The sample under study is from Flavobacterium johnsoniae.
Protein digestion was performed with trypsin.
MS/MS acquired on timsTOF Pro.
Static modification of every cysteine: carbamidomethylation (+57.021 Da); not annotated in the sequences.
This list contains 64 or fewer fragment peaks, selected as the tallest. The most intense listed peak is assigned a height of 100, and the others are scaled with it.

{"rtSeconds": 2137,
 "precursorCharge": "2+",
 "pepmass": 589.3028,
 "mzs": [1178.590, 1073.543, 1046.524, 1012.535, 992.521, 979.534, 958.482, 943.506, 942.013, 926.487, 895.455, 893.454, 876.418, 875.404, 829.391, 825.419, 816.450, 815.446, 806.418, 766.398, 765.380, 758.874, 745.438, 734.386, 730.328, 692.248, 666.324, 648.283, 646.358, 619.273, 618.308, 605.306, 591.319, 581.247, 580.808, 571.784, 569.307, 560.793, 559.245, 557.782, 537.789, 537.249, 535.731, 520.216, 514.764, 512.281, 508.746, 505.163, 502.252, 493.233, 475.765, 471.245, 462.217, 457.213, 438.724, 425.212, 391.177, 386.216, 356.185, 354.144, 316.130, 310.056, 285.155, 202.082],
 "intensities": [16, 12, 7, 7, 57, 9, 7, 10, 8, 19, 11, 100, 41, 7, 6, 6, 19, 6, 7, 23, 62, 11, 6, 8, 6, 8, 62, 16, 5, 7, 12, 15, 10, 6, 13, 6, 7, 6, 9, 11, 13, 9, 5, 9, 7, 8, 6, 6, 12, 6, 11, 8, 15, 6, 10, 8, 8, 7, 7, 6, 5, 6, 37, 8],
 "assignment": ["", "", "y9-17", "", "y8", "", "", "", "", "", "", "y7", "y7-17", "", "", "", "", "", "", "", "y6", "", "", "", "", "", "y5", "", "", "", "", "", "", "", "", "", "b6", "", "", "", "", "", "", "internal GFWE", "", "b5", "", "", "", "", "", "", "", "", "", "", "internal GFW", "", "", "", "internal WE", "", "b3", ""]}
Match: NAVQVGFWEK
Conf.: 99%
Calculated mass: 1176.5928 Da
Mass error: -1.5 ppm
Cleavages seen: 5 of 9
Protein's organism: Flavobacterium johnsoniae
Residues whose order the peaks leave open: N1-A2, F7-K10